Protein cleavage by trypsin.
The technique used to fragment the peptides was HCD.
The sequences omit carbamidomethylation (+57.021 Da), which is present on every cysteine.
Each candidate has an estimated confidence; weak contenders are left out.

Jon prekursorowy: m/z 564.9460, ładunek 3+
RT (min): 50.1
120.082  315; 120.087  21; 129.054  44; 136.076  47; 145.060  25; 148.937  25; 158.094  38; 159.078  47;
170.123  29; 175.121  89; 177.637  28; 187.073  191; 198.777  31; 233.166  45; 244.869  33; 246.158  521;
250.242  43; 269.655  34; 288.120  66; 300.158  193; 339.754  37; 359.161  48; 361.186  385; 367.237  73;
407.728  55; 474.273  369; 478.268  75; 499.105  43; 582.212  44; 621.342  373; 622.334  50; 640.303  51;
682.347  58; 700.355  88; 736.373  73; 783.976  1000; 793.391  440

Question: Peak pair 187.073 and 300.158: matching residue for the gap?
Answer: gap=113.085; residue=leucine or isoleucine (L/I); residue mass=113.084

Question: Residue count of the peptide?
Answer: Peptide length = 16 residues.

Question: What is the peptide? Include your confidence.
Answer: EGLITADAEGDFIDAR [near certain]

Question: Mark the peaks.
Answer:
- F immonium, 120.082
- y1-NH3, 158.094
- a2, 159.078
- y1, 175.121
- b2, 187.073
- y2, 246.158
- int(TAD), 288.120
- b3, 300.158
- int(TADA), 359.161
- y3, 361.186
- y4, 474.273
- y5, 621.342
- b7-H2O, 682.347
- b7, 700.355
- y6, 736.373
- y7, 793.391